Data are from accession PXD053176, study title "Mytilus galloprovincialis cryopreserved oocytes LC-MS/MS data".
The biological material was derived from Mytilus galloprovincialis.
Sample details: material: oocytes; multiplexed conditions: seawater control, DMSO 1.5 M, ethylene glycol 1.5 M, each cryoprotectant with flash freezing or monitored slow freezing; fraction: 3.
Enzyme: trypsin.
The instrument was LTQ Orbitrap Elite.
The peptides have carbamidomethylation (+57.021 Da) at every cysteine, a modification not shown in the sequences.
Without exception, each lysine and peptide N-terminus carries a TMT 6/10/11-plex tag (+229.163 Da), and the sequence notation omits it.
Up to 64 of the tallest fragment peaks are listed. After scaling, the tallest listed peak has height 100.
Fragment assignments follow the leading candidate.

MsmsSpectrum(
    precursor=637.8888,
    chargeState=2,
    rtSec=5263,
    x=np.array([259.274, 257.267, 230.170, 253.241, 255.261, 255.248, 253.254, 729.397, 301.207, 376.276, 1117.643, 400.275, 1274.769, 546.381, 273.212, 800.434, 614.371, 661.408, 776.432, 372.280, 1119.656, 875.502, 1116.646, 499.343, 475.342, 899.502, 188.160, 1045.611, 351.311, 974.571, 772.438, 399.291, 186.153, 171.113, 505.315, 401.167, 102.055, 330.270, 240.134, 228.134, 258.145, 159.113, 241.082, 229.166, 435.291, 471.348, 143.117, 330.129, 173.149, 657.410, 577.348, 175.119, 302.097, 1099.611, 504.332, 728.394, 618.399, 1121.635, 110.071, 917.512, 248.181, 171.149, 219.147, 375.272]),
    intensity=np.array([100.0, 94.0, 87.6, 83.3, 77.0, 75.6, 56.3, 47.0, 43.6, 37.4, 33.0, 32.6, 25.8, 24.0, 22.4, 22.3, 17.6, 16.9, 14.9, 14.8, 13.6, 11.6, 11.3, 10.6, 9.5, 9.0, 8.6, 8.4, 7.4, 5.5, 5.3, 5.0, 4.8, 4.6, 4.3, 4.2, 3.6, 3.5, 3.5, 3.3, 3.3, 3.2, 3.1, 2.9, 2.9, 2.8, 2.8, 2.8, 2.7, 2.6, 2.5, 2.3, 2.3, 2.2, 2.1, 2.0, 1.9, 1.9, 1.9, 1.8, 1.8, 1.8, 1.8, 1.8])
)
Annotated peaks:
y1 +K 376.28
y2 +V 475.34
y3 +A 546.38
y4 +D 661.41
y5 +D 776.43
y6 +V 875.50
y7 +V 974.57
b1 +A 301.21
b2 +V 400.28
b3 +V 499.34
b4 +D 614.37
b5 +D 729.40
b6 +A 800.43
b7 +V 899.50
a1 273.21
a2 372.28
a3 471.35
a6 772.44
prec 1274.77
DDA internal 302.10
VDD internal 330.13
VDDA internal 401.17
whole tag 230.17
Suggested sequence: AVVDDAVK
Reliability: firm
Modifications: only the fixed ones | Monoisotopic mass: 1273.7647 Da | Precursor mass error: -1.3 ppm | Explained intensity: 42% | Bonds covered: 7 of 7 | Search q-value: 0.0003 | Protein's organism: Mytilus galloprovincialis